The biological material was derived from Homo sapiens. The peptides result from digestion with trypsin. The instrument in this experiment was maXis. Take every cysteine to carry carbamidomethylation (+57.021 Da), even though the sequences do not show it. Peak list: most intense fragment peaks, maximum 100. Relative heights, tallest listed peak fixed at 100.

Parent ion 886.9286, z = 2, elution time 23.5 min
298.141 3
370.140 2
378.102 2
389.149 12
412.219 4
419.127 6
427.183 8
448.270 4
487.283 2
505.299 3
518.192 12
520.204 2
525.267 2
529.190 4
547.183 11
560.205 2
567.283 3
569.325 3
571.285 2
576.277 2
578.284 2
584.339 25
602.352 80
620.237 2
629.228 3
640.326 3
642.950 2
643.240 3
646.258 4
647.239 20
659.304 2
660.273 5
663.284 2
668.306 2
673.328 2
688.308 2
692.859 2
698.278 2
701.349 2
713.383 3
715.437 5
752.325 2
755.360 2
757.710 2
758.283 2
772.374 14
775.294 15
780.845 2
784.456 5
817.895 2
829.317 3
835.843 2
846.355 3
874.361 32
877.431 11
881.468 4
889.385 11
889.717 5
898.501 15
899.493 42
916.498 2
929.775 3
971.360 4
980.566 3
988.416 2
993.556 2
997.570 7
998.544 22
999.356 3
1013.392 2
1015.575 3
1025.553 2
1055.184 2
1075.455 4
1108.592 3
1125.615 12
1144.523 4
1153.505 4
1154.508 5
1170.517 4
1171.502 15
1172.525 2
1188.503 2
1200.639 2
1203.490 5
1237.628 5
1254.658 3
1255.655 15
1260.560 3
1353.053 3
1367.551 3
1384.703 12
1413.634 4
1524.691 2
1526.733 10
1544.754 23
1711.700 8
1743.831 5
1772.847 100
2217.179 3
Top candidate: DICEEQVN[-17.0265]SLPGSITK
Confidence: 40%
Also possible: another sequence or form 60%
Fragment annotation: precursor at 1772.847, y6 at 602.352, y9 at 899.493, b7 at 874.361, y6-H2O at 584.339, y14 at 1544.754, y10 at 998.544, b5 at 647.239, b6 at 775.294, y12 at 1255.655, b10 at 1171.502, b4 at 518.192, b3 at 389.149, y13 at 1384.703, internal CEEQ at 547.183, y14-H2O at 1526.733, internal CEE at 419.127, y8-H2O at 784.456, y12-H2O at 1237.628, y7 at 715.437, b10-H2O 13C at 1154.508, b10-H2O at 1153.505, y4 at 448.270, b8 at 971.360, y9-H2O at 881.468, y11-H2O at 1108.592, b5-H2O at 629.228, y5 at 505.299, internal N[-17.0265]SL at 298.141, y13²⁺ at 692.859, y5-H2O at 487.283